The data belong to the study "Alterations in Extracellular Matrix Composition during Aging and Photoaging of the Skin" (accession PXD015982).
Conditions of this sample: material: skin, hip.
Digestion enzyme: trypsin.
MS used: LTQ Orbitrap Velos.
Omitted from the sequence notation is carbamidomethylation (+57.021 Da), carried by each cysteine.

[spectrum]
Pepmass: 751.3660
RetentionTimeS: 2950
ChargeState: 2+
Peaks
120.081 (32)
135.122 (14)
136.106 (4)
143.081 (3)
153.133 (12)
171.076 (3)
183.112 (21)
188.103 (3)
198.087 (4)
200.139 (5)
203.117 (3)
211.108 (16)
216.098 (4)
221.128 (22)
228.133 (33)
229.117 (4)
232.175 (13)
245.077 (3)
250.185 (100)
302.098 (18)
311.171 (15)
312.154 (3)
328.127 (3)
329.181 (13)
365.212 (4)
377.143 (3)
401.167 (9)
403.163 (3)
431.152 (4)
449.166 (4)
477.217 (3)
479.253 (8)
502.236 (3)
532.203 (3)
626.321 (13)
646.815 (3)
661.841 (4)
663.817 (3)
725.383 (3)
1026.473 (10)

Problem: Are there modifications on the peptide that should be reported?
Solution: Yes (a heavy SILAC label on K13).

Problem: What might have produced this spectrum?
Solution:
  LNTFGDEVFNDPK(+6.02) (confidence 0.99)

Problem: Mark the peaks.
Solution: 250.185: y2, 228.133: b2, 120.081: F immonium, 302.098: internal GDE, 211.108: b2-NH3, 311.171: b3-H2O, 135.122: y1-H2O, 329.181: b3, 232.175: y2-H2O, 626.321: y5, 153.133: y1, 1026.473: y9, 401.167: internal GDEV, 479.253: y4, 200.139: a2, 216.098: internal NT, 136.106: y1-NH3, 449.166: internal FGDE, 198.087: internal NT-H2O, 365.212: y3, 229.117: internal EV, 725.383: y6, 377.143: internal FND, 188.103: internal NT-CO, 245.077: internal DE, 312.154: b3-NH3

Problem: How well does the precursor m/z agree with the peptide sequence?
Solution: The calculated m/z is 751.3669, so the error is -1.2 ppm.

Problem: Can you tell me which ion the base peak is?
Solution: The peak at m/z 250.185 belongs to y2, i.e. the last 2 residues (PK), charge 1+.